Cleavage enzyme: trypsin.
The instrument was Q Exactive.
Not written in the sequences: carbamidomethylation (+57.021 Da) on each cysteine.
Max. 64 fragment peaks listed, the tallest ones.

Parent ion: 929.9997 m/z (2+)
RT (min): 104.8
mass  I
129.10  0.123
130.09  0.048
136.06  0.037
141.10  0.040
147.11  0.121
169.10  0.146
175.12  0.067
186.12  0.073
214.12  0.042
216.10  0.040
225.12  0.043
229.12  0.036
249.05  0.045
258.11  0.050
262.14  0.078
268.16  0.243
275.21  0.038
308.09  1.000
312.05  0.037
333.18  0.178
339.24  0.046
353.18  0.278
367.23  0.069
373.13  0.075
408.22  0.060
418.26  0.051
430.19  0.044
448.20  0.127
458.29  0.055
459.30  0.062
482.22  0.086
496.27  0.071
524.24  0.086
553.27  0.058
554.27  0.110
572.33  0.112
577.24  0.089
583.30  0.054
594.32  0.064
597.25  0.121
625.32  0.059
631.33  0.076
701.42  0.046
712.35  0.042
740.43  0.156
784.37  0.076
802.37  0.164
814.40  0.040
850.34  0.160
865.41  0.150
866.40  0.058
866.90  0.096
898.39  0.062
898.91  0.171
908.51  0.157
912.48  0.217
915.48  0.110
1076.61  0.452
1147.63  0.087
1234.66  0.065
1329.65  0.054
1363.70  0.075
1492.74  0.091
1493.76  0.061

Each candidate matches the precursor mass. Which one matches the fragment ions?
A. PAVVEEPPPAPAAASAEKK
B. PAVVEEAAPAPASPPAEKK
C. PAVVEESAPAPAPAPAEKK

The answer is C, PAVVEESAPAPAPAPAEKK.

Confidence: high, 99%
Fragment ions: y1-H2O = 129.10; y1-NH3 = 130.09; a2 = 141.10; y1 = 147.11; b2 = 169.10; b3 = 268.16; y2 = 275.21; a4 = 339.24; b4 = 367.23; b5 = 496.27; y5 = 572.33; internal PAPAEK = 594.32; b6 = 625.32; b7 = 712.35; y7 = 740.43; y9 = 908.51; y11 = 1076.61; y12 = 1147.63; y13 = 1234.66; y14 = 1363.70; y15 = 1492.74